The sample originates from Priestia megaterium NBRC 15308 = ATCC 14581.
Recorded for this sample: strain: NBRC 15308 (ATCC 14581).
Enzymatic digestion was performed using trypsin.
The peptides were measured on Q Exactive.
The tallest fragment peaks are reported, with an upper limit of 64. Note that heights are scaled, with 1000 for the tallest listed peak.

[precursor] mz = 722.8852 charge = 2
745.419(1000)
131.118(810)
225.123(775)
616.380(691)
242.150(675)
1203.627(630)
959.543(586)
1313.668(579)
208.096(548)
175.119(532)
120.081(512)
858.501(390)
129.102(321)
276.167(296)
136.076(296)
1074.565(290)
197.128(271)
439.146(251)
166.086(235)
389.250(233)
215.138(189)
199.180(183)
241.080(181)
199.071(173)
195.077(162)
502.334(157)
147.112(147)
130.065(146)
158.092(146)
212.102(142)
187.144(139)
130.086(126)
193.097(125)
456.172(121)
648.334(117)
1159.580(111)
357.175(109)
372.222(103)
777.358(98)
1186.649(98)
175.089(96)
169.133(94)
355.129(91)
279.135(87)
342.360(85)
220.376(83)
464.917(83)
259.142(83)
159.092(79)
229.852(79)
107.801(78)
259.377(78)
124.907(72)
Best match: IQEDTLENLLTR (secure)
Modified residues: none | Chemical formula: C61H105N17O23 | Calculated mass: 1443.7569 Da | Precursor mass error: -0.7 ppm | Share of listed intensity explained: 55% | Bonds covered: 9 of 11 | Organism: Priestia megaterium | Neutral mass: 1443.756 Da
Fragment matches:
745.42	y6
225.12	b2-NH3
616.38	y5
242.15	b2
1203.63	y10
959.54	y8
1313.67	y11-H2O
175.12	y1
858.50	y7
276.17	y2
197.13	internal-TL-H2O
389.25	y3
215.14	internal-TL
502.33	y4
158.09	y1-NH3
187.14	internal-TL-CO
357.18	internal-LEN
372.22	y3-NH3
259.14	y2-NH3